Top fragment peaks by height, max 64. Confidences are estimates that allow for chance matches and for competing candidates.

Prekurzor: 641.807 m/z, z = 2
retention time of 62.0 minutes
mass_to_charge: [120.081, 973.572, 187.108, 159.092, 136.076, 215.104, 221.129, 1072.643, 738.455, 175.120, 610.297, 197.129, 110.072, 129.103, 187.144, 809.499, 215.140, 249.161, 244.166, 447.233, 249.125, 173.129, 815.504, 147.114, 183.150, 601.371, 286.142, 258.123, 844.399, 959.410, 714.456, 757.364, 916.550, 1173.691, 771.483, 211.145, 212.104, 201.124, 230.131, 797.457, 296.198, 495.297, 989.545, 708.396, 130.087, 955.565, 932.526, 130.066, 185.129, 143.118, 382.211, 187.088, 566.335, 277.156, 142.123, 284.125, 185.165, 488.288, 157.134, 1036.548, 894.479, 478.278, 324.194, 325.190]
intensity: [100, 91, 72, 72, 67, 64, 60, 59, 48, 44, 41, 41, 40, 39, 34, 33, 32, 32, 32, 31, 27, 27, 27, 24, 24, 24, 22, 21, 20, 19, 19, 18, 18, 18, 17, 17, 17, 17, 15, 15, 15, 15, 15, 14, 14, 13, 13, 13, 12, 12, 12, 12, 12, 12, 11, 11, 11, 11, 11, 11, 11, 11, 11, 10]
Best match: (pyro)-QLVDSFYGTNR, 99%
PTMs: cyclisation to pyroglutamate on the N-terminus
Monoisotopic mass: 1281.5990 Da
Backbone bonds with an ion: 6 of 10
Peak assignments: 120.08 = imm F | 136.08 = imm Y | 175.12 = y1 | 610.30 = y5 | 197.13 = a2 | 447.23 = y4 | 844.40 = y7 | 757.36 = y6 | 296.20 = a3 | 324.19 = b3

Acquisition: Peptides were produced with trypsin as the protease. Method used for fragmentation: HCD.